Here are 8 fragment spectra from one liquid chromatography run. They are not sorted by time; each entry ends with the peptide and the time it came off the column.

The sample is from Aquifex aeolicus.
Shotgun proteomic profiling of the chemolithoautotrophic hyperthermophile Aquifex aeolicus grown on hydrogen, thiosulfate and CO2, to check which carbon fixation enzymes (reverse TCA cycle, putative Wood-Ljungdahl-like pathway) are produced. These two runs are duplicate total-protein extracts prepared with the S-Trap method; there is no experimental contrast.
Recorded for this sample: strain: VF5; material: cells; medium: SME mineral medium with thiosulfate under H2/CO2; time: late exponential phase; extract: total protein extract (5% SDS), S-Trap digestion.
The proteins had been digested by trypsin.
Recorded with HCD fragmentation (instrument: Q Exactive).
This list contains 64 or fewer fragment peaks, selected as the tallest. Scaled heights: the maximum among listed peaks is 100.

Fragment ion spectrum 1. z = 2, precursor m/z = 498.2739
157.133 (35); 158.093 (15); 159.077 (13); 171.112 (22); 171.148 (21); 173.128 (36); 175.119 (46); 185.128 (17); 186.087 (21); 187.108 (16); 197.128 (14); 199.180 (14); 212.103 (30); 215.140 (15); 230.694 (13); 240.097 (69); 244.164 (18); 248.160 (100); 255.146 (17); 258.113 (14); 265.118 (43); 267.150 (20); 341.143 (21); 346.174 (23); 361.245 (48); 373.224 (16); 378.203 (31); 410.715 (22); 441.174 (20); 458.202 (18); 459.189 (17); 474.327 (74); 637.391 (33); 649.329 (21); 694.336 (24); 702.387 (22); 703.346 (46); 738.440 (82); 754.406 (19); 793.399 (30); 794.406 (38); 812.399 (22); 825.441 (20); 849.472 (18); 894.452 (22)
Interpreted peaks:
y2 +TK	248.160
y3 +I	361.245
y4 +L	474.327
y5 +Y	637.391
y6 +T	738.440
y7-NH3	849.472
b2-H2O	240.097
b3-H2O	341.143
int(TYL)	378.203
Sequence: EQTYLITK (almost certain, 99%)
RT: 50.0 min

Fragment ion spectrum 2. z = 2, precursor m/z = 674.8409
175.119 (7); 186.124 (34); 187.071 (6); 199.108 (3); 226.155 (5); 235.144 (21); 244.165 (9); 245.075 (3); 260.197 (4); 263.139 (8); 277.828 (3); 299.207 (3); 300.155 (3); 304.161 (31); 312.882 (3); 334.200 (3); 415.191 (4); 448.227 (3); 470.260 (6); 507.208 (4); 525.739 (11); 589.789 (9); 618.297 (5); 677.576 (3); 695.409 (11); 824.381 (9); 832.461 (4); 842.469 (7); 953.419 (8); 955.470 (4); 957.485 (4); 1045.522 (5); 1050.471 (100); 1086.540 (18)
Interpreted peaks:
y1 +R	175.119
y2 +E	304.161
y6	824.381
y7 +E	953.419
y8 +P	1050.471
y8^2	525.739
y9^2 +K	589.789
y10^2 +G	618.297
b3 +LGK	299.207
b9	1045.522
int(GK)	186.124
int(KP)	226.155
int(DE)	245.075
Sequence: LGKPEEYIDER (almost certain, 99%)
Likely also present: YVEDFPKPEPK (2+, m/z 674.84): y2 244.165, b2 263.139, y4 470.260, b4 507.208, y6 695.409, y9 1086.540
RT: 58.5 min

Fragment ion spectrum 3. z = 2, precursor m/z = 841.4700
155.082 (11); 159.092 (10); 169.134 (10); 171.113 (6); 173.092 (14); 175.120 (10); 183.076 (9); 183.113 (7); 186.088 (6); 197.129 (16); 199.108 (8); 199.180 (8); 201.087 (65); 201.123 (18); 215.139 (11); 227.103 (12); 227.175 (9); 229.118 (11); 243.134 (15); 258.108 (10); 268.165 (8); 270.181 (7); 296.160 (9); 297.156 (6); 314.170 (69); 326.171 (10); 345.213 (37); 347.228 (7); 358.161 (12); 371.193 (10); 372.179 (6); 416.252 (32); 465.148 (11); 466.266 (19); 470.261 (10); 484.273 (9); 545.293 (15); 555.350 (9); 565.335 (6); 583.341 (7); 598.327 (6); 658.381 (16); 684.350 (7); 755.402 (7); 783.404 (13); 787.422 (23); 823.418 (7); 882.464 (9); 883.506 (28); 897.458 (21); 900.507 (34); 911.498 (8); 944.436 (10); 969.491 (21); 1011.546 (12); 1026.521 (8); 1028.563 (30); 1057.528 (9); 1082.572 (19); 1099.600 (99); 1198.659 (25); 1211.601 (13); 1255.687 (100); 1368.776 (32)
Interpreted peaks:
y3 +PTK	345.213
y4 +A	416.252
y5 +E	545.293
y6 +I	658.381
y7 +E	787.422
y8 +I	900.507
y9 +Q	1028.563
y10 +A	1099.600
y11 +V	1198.659
y12 +G	1255.687
y13 +L	1368.776
b2 +EA	201.087
b3 +L	314.170
b5 +LG	484.273
b6 +V	583.341
y9-NH3	1011.546
y10-NH3	1082.572
b2-H2O	183.076
b3-H2O	296.160
b5-H2O	466.266
b6-H2O	565.335
a2	173.092
a6	555.350
int(LG)	171.113
int(PT)	199.108
int(LL-CO)	199.180
int(IE-CO)	215.139
int(LL)	227.175
int(IE)	243.134
int(LGV)	270.181
int(QIE)	371.193
int(EIE)	372.179
Sequence: EALLGVAQIEIEAPTK (almost certain, 99%)
RT: 129.9 min

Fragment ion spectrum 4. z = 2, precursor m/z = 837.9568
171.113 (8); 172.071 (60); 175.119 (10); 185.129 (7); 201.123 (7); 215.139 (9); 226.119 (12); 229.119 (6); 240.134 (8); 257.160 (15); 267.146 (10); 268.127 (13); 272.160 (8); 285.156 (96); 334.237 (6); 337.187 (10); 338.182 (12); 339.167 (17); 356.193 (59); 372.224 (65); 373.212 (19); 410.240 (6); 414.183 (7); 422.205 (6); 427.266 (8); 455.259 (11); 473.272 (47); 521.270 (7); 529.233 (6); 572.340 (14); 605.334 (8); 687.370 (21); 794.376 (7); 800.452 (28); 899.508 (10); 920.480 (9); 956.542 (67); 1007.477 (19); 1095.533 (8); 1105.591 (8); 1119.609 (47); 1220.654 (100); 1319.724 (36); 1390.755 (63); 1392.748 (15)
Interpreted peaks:
y3 +PQK	372.224
y4 +T	473.272
y5 +V	572.340
y6 +D	687.370
y7 +L	800.452
y9 +GV	956.542
y10 +Y	1119.609
y11 +T	1220.654
y12 +V	1319.724
y13 +A	1390.755
b2 +NG	172.071
b3 +I	285.156
b4 +A	356.193
b5 +V	455.259
b3-H2O	267.146
b3-NH3	268.127
b4-H2O	338.182
b4-NH3	339.167
a3	257.160
a5	427.266
int(GI)	171.113
int(IA)	185.129
int(VT)	201.123
int(PQ)	226.119
int(LD)	229.119
int(AVT)	272.160
Sequence: NGIAVTYGVLDVTPQK (almost certain, 99%)
RT: 120.0 min

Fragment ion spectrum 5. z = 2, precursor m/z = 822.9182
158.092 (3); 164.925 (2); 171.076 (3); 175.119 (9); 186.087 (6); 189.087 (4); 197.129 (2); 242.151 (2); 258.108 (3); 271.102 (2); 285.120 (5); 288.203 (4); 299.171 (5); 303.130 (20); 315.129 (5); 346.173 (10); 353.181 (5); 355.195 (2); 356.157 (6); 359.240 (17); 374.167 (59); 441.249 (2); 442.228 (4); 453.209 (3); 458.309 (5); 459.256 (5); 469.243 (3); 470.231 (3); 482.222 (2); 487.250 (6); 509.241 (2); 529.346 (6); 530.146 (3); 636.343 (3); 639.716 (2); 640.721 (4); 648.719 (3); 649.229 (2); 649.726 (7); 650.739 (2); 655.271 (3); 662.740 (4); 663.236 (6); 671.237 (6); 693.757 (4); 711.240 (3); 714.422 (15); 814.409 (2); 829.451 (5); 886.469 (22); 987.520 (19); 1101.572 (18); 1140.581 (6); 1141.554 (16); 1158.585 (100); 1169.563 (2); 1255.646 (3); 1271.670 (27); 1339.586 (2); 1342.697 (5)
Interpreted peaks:
y1 +R	175.119
y2 +L	288.203
y3 +A	359.240
y4 +V	458.309
y5 +A	529.346
y7 +GQ	714.422
y8 +D	829.451
y9 +G	886.469
y10 +T	987.520
y11 +N	1101.572
y12 +G	1158.585
y13 +I	1271.670
y13^2	636.343
y14 +A	1342.697
b2 +ST	189.087
b3 +N	303.130
b4 +A	374.167
b5 +I	487.250
y1-NH3	158.092
y12-H2O	1140.581
y12-NH3	1141.554
b2-H2O	171.076
b3-H2O	285.120
b4-H2O	356.157
b5-H2O	469.243
a4	346.173
a5	459.256
precursor-NH3^2	814.409
int(NA)	186.087
int(AIG)	242.151
int(NAI)	299.171
Sequence: STNAIGNTGDGQAVALR (almost certain, 99%)
RT: 66.2 min

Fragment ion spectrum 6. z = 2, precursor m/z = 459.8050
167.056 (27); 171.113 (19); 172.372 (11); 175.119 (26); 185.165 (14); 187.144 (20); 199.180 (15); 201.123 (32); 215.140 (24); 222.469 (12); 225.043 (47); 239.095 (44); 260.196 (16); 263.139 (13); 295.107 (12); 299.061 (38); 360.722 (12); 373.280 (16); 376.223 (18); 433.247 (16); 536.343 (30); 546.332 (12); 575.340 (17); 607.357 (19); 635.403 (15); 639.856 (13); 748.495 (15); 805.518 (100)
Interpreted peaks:
y2 +LK	260.196
y3 +L	373.280
y4 +Y	536.343
y6 +LV	748.495
y7 +G	805.518
b2 +IG	171.113
b5 +LVY	546.332
int(LVY)	376.223
Sequence: IGLVYLLK (almost certain, 99%)
RT: 123.2 min

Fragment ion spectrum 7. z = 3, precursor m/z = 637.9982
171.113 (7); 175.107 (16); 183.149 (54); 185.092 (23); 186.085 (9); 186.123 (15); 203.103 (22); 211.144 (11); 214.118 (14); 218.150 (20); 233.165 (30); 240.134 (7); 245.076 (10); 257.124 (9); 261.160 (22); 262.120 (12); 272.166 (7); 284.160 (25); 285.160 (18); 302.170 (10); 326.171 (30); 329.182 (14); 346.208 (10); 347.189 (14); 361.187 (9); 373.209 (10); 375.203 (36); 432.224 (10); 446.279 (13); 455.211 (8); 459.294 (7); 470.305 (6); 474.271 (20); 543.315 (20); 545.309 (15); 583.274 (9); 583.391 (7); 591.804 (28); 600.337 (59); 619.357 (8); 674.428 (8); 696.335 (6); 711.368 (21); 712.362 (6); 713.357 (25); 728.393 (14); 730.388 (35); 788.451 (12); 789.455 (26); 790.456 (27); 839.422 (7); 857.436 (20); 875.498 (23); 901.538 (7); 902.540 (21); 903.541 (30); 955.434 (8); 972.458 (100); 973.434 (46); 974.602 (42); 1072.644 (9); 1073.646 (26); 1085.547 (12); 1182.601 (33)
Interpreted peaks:
y2 +AK	218.150
y3 +E	347.189
y5 +PV	543.315
y6 +G	600.337
y7 +Q	728.393
y8 +E	857.436
y9 +D	972.458
y10 +I	1085.547
y11 +P	1182.601
y11^2	591.804
b2 +IF	261.160
b3 +N	375.203
b4 +V	474.271
b5 +A	545.309
b7 +GQ	730.388
y3-H2O	329.182
y7-NH3	711.368
y8-H2O	839.422
y9-NH3	955.434
b7-NH3	713.357
a2	233.165
a4	446.279
int(VA)	171.113
int(PI-CO)	183.149
int(NV-CO)	186.123
int(PI)	211.144
int(NV)	214.118
int(DE)	245.076
int(AGQ)	257.124
int(FN)	262.120
int(PID)	326.171
int(FNV)	361.187
int(FNVA)	432.224
int(PIDE)	455.211
int(PIDEQ)	583.274
Sequence: IFNVAGQPIDEQGPVEAK (almost certain, 99%)
Likely also present: TTVAIDTILAQK (2+, m/z 637.37): b2 203.103, b3 302.170, y3 346.208, b4 373.209, y4 459.294, y7 788.451, y8 901.538
RT: 105.2 min

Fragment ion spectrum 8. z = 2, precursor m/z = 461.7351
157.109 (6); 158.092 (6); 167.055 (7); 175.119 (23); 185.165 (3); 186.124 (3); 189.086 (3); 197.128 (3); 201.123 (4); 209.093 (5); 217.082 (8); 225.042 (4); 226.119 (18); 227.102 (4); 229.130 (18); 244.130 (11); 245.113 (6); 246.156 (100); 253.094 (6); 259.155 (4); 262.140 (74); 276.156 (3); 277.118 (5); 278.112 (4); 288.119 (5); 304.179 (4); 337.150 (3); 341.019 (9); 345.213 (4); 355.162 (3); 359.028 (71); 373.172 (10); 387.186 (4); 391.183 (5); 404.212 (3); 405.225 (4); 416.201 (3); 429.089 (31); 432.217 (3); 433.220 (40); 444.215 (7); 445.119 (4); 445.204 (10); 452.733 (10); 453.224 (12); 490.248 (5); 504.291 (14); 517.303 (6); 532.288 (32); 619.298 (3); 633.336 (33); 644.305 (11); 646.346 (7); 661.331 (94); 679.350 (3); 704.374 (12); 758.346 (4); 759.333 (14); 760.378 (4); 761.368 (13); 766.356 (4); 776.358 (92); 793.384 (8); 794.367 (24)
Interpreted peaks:
y2 +DK	262.140
y3 +E	391.183
y4 +V	490.248
y5 +E	619.298
y6 +F	766.356
b2 +RF	304.179
b3 +E	433.220
b4 +V	532.288
b5 +E	661.331
b6 +D	776.358
y2-H2O	244.130
y2-NH3	245.113
y3-H2O	373.172
b5-NH3	644.305
b6-H2O	758.346
b6-NH3	759.333
a3	405.225
a4	504.291
a5	633.336
precursor-H2O^2	452.733
precursor-NH3^2	453.224
int(FE)	277.118
Sequence: RFEVEDK (almost certain, 99%)
RT: 16.7 min